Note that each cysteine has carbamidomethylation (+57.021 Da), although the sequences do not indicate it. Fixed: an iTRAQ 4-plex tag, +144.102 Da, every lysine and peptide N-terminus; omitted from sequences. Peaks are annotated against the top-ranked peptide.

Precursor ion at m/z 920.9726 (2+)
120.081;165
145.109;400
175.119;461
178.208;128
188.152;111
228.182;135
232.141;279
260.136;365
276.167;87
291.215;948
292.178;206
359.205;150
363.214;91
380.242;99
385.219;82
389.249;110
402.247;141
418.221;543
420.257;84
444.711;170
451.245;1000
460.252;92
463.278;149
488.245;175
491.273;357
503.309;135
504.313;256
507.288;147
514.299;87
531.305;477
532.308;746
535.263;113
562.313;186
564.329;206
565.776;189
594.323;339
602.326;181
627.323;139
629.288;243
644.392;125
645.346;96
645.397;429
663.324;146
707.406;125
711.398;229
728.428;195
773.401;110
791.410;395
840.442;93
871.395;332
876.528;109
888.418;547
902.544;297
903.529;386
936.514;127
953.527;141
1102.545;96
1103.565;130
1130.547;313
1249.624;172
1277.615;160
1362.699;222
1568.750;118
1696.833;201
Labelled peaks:
  291.215 y_1 +K
  451.245 y_2 +C
  564.329 y_3 +I
  711.398 y_4 +F
  840.442 y_5 +E
  953.527 y_6 +I
  791.410 y_11 2+
  260.136 b_1 +D
  359.205 b_2 +V
  488.245 b_3 +E
  888.418 b_6 +RED
  444.711 b_6 2+
  1130.547 b_8 +IE
  565.776 b_8 2+
  1277.615 b_9 +F
  627.323 b_4-NH3
  871.395 b_6-NH3
  232.141 a_1
  460.252 a_3
  1102.545 a_8
  1249.624 a_9
  385.219 internal VER
  120.081 Imm-F
  145.109 whole tag
Candidates:
* DVEREDIEFICK [confident]
Modified residues: only the fixed ones
Error: +1.4 ppm
Share of listed intensity explained: 45%
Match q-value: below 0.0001
Taxon: Mus musculus
Precursor neutral mass: 1839.931 Da
Order not fixed by the main ion series: R4-D6

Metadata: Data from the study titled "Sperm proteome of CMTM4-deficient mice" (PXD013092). The biological source of the sample is Mus musculus. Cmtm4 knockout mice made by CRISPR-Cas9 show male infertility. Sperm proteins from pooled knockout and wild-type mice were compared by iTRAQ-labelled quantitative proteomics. Sample conditions: material: sperm; itraq mix: Cmtm4 knockout and wild type. Protein cleavage by trypsin. Which instrument? Q Exactive.